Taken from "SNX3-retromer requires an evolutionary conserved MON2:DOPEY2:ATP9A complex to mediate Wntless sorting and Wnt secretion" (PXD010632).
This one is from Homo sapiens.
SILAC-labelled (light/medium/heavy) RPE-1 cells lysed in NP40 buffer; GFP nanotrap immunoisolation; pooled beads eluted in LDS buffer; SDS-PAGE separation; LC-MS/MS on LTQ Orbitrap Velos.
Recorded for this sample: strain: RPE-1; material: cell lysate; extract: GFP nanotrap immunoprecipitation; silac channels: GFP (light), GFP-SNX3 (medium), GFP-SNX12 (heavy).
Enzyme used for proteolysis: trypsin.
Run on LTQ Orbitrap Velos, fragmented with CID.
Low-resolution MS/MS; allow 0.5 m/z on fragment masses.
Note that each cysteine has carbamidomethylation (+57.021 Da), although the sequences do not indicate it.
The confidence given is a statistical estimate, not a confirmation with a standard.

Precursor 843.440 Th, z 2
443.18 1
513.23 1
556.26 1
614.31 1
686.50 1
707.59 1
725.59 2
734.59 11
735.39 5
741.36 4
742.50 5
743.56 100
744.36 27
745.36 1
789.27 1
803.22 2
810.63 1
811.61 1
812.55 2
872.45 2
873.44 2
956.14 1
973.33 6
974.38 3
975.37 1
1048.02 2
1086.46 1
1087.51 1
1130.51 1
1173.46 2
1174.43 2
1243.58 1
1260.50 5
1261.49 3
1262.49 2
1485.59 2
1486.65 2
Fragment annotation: 443.18 y(3), 556.26 y(4), 741.36 y(6), 872.45 y(7), 973.33 y(8), 1173.46 y(10), 1260.50 y(11), 743.56 y(13)²⁺, 513.23 b(5), 1130.51 b(11), 734.59 y(13)-H2O²⁺, 873.44 y(7) 13C, 1174.43 y(10) 13C, 1261.49 y(11) 13C
Possible sequences:
#1 TVPQSSLTMGQLYEK(+4) (near certain, 99%)
Molecular formula: C73H116[2H]4N18O25S; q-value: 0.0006; Observed mass: 1684.865 Da; Order not shown by the fragments: T1-V2, P3-Q4, S6-L7, G10-Q11, Y13-K15